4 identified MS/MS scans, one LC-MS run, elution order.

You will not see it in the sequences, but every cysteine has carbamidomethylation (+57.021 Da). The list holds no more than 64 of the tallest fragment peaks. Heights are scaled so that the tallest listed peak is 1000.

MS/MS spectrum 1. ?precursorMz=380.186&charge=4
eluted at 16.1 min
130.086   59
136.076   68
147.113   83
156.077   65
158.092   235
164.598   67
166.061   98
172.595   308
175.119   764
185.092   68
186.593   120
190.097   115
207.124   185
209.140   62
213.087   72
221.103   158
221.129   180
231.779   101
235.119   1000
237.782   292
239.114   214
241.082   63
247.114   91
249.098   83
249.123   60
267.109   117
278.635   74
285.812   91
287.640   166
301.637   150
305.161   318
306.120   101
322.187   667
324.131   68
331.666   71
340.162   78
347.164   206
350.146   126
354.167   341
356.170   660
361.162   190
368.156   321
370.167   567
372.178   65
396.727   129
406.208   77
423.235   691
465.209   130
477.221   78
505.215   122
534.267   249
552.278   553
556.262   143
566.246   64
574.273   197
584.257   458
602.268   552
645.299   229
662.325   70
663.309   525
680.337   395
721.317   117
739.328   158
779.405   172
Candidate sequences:
1. HPHTEHVQQ(deam)TFR | 99%
Matched intensity: 74%
Cleavages seen: 9 of 11
Observed mass: 1516.715 Da
Peak identities:
130.086   59 "unknown"
136.076   68 "unknown"
147.113   83 "unknown"
156.077   65 "unknown"
158.092   235 "y1-NH3"
164.598   67 "unknown"
166.061   98 "unknown"
172.595   308 "unknown"
175.119   764 "y1"
185.092   68 "unknown"
186.593   120 "b3^2+"
190.097   115 "unknown"
207.124   185 "a2"
209.140   62 "unknown"
213.087   72 "unknown"
221.103   158 "int HT-H2O"
221.129   180 "int TF-CO"
231.779   101 "unknown"
235.119   1000 "b2"
237.782   292 "unknown"
239.114   214 "int HT"
241.082   63 "unknown"
247.114   91 "b6^3+"
249.098   83 "int EH-H2O"
249.123   60 "int TF"
267.109   117 "int EH"
278.635   74 "unknown"
285.812   91 "unknown"
287.640   166 "unknown"
301.637   150 "b5^2+"
305.161   318 "y2-NH3"
306.120   101 "unknown"
322.187   667 "y2"
324.131   68 "unknown"
331.666   71 "y5-H2O^2+"
340.162   78 "unknown"
347.164   206 "unknown"
350.146   126 "int HTE-H2O"
354.167   341 "b3-H2O"
356.170   660 "unknown"
361.162   190 "b6-H2O^2+"
368.156   321 "int HTE"
370.167   567 "b6^2+"
372.178   65 "b3"
396.727   129 "unknown"
406.208   77 "y3-NH3"
423.235   691 "y3"
465.209   130 "int PHTE"
477.221   78 "unknown"
505.215   122 "int HTEH"
534.267   249 "y4-H2O"
552.278   553 "y4"
556.262   143 "unknown"
566.246   64 "unknown"
574.273   197 "a5"
584.257   458 "b5-H2O"
602.268   552 "b5"
645.299   229 "unknown"
662.325   70 "y5-H2O"
663.309   525 "y5-NH3"
680.337   395 "y5"
721.317   117 "b6-H2O"
739.328   158 "b6"
779.405   172 "y6"

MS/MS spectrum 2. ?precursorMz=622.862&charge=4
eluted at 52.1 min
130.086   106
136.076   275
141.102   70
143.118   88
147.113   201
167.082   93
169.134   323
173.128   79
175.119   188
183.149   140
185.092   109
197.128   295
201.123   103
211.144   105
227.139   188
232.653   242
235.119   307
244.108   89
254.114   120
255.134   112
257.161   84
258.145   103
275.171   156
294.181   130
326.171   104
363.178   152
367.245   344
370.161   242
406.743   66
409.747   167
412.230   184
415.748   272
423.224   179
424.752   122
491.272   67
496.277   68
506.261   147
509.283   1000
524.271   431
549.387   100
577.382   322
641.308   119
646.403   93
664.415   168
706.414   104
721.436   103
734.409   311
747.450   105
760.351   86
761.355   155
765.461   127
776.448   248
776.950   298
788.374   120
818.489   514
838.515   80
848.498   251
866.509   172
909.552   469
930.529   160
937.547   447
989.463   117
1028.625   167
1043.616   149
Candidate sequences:
1. RPIPISTTAPPVQ(deam)TPLPVIPHQK | 99%
Matched intensity: 73%
Cleavages seen: 14 of 22
Observed mass: 2487.419 Da
Peak identities:
130.086   106 "y1-NH3"
136.076   275 "unknown"
141.102   70 "unknown"
143.118   88 "unknown"
147.113   201 "y1"
167.082   93 "unknown"
169.134   323 "int PV-CO"
173.128   79 "int IS-CO"
175.119   188 "b3-H2O^2+"
183.149   140 "int PI-CO"
185.092   109 "unknown"
197.128   295 "int PV"
201.123   103 "int IS"
211.144   105 "int PI"
227.139   188 "unknown"
232.653   242 "b4^2+"
235.119   307 "int PH"
244.108   89 "unknown"
254.114   120 "unknown"
255.134   112 "unknown"
257.161   84 "y2-H2O"
258.145   103 "y2-NH3"
275.171   156 "y2"
294.181   130 "int PPV"
326.171   104 "int PVQ(deam)"
363.178   152 "int PHQ"
367.245   344 "b3"
370.161   242 "unknown"
406.743   66 "unknown"
409.747   167 "y7^2+"
412.230   184 "y3"
415.748   272 "unknown"
423.224   179 "int PPVQ(deam)"
424.752   122 "b8-H2O^2+"
491.272   67 "y4-H2O"
496.277   68 "unknown"
506.261   147 "unknown"
509.283   1000 "y4"
524.271   431 "int PPVQ(deam)T"
549.387   100 "a5"
577.382   322 "b5"
641.308   119 "unknown"
646.403   93 "b6-H2O"
664.415   168 "b6"
706.414   104 "unknown"
721.436   103 "y6"
734.409   311 "unknown"
747.450   105 "b7-H2O"
760.351   86 "unknown"
761.355   155 "unknown"
765.461   127 "b7"
776.448   248 "y14^2+"
776.950   298 "y14^2+ isotope"
788.374   120 "unknown"
818.489   514 "y7"
838.515   80 "a8"
848.498   251 "b8-H2O"
866.509   172 "b8"
909.552   469 "a9"
930.529   160 "unknown"
937.547   447 "b9"
989.463   117 "unknown"
1028.625   167 "y9"
1043.616   149 "unknown"

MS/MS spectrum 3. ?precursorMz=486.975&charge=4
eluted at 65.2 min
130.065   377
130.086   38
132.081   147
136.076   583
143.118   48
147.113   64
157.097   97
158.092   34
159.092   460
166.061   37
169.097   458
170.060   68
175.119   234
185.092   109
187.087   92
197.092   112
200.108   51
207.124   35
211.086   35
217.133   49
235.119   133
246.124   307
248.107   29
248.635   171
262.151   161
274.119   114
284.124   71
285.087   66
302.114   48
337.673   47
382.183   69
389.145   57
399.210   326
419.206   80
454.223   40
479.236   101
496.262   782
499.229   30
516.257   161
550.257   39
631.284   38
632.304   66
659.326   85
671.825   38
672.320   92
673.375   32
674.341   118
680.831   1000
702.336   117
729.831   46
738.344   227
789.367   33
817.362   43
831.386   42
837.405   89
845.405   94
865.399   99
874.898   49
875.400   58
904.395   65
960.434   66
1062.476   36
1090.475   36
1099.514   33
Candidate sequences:
1. (ac)-GPSWDPFRDWYPHSR | 99%
Matched intensity: 81%
Cleavages seen: 12 of 14
Observed mass: 1943.871 Da
Peak identities:
130.065   377 "unknown"
130.086   38 "unknown"
132.081   147 "unknown"
136.076   583 "immonium Y"
143.118   48 "unknown"
147.113   64 "unknown"
157.097   97 "int PS-CO"
158.092   34 "y1-NH3"
159.092   460 "immonium W"
166.061   37 "unknown"
169.097   458 "a2"
170.060   68 "unknown"
175.119   234 "y1"
185.092   109 "int PS"
187.087   92 "unknown"
197.092   112 "b2"
200.108   51 "y3^2+"
207.124   35 "int PH-CO"
211.086   35 "unknown"
217.133   49 "unknown"
235.119   133 "int PH"
246.124   307 "int SW-CO"
248.107   29 "unknown"
248.635   171 "y4^2+"
262.151   161 "y2"
274.119   114 "int SW"
284.124   71 "b3"
285.087   66 "unknown"
302.114   48 "int WD"
337.673   47 "unknown"
382.183   69 "y3-NH3"
389.145   57 "int SWD"
399.210   326 "y3"
419.206   80 "int FRD"
454.223   40 "y10^3+"
479.236   101 "y4-NH3"
496.262   782 "y4"
499.229   30 "unknown"
516.257   161 "int DPFR"
550.257   39 "y8-NH3^2+"
631.284   38 "unknown"
632.304   66 "y9^2+"
659.326   85 "y5"
671.825   38 "y10-H2O^2+"
672.320   92 "y10-NH3^2+"
673.375   32 "unknown"
674.341   118 "unknown"
680.831   1000 "y10^2+"
702.336   117 "int PFRDW"
729.831   46 "y11-NH3^2+"
738.344   227 "y11^2+"
789.367   33 "unknown"
817.362   43 "unknown"
831.386   42 "y12^2+"
837.405   89 "unknown"
845.405   94 "y6"
865.399   99 "int PFRDWY"
874.898   49 "y13^2+"
875.400   58 "y13^2+ isotope"
904.395   65 "unknown"
960.434   66 "y7"
1062.476   36 "unknown"
1090.475   36 "unknown"
1099.514   33 "y8-NH3"

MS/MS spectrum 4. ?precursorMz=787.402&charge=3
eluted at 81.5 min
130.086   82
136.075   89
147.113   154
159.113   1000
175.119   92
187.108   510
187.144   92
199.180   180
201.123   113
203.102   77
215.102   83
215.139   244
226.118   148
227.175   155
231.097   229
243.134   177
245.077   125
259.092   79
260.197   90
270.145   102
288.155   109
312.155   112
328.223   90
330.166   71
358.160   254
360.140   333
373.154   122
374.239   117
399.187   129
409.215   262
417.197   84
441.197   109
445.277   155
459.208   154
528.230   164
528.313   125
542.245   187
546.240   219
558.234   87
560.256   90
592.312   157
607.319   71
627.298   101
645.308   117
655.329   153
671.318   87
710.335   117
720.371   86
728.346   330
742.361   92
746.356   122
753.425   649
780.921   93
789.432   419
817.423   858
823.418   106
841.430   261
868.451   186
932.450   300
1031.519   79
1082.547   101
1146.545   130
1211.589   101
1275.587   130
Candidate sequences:
1. SVTEEVTIIIEDVDPQM(ox)ANLK | 99%
Matched intensity: 86%
Cleavages seen: 17 of 20
Observed mass: 2359.184 Da
Peak identities:
130.086   82 "y1-NH3"
136.075   89 "unknown"
147.113   154 "y1"
159.113   1000 "a2"
175.119   92 "unknown"
187.108   510 "b2"
187.144   92 "int TI-CO"
199.180   180 "int II-CO"
201.123   113 "int VT"
203.102   77 "int TE-CO"
215.102   83 "int DV"
215.139   244 "int TI"
226.118   148 "int PQ"
227.175   155 "int II"
231.097   229 "int TE"
243.134   177 "int IE"
245.077   125 "int ED"
259.092   79 "int EE"
260.197   90 "y2"
270.145   102 "b3-H2O"
288.155   109 "b3"
312.155   112 "int VDP"
328.223   90 "int TII"
330.166   71 "int VTE"
358.160   254 "int EEV"
360.140   333 "int TEE"
373.154   122 "int PQM(ox)"
374.239   117 "y3"
399.187   129 "b4-H2O"
409.215   262 "y7^2+"
417.197   84 "b4"
441.197   109 "unknown"
445.277   155 "y4"
459.208   154 "int VTEE"
528.230   164 "b5-H2O"
528.313   125 "y5-CH4SO"
542.245   187 "unknown"
546.240   219 "b5"
558.234   87 "int PQM(ox)AN"
560.256   90 "unknown"
592.312   157 "y5"
607.319   71 "unknown"
627.298   101 "b6-H2O"
645.308   117 "b6"
655.329   153 "unknown"
671.318   87 "int PQM(ox)ANL"
710.335   117 "unknown"
720.371   86 "y6"
728.346   330 "b7-H2O"
742.361   92 "unknown"
746.356   122 "b7"
753.425   649 "y7-CH4SO"
780.921   93 "unknown"
789.432   419 "unknown"
817.423   858 "y7"
823.418   106 "unknown"
841.430   261 "b8-H2O"
868.451   186 "y8-CH4SO"
932.450   300 "y8"
1031.519   79 "y9"
1082.547   101 "y10-CH4SO"
1146.545   130 "y10"
1211.589   101 "y11-CH4SO"
1275.587   130 "y11"

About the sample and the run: The sample comes from Homo sapiens. Sample conditions: clinical group: histologically normal; time: fetal; material: heart; extract: SDS-PAGE gel protein fractionation; method: gel fractionation, LTQ Orbitrap Velos; fraction: 01. The peptides come from proteins digested with trypsin. The experiment used HCD for fragmentation.